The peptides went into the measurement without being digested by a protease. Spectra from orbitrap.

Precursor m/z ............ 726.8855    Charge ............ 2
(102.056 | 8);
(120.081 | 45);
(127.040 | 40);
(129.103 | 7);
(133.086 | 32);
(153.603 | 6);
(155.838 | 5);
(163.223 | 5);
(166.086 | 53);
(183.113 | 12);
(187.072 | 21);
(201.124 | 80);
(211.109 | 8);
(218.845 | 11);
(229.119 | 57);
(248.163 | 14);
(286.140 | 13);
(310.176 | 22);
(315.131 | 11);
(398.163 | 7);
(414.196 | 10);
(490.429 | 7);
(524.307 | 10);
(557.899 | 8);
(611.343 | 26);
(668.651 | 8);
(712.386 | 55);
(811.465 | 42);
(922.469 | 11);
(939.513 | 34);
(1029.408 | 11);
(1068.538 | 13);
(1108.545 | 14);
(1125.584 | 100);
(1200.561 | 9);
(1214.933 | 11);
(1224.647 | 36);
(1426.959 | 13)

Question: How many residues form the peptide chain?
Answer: The peptide is 13 residues long.

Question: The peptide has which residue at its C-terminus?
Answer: Lysine, i.e. K.

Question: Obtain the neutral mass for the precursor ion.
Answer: The neutral mass is 1451.756 Da, from (m/z − 1.00728) × 2.

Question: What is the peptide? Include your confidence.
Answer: EVVGEQVTSYLTK 0.99

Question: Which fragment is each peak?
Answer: 102.056 (a1), 129.103 (y1-H2O), 187.072 (internal GE), 201.124 (a2), 211.109 (b2-H2O), 229.119 (b2), 248.163 (y2), 286.140 (internal VGE), 310.176 (b3-H2O), 315.131 (internal GEQ), 414.196 (internal VGEQ), 524.307 (y4), 611.343 (y5), 712.386 (y6), 811.465 (y7), 939.513 (y8), 1068.538 (y9), 1108.545 (y10-NH3), 1125.584 (y10), 1224.647 (y11)

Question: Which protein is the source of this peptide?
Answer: Cytosolic non-specific dipeptidase (CNDP2, Q96KP4), residues 351 to 363.

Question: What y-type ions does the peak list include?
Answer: y2, y4, y5, y6, y7, y8, y9, y10 and y11.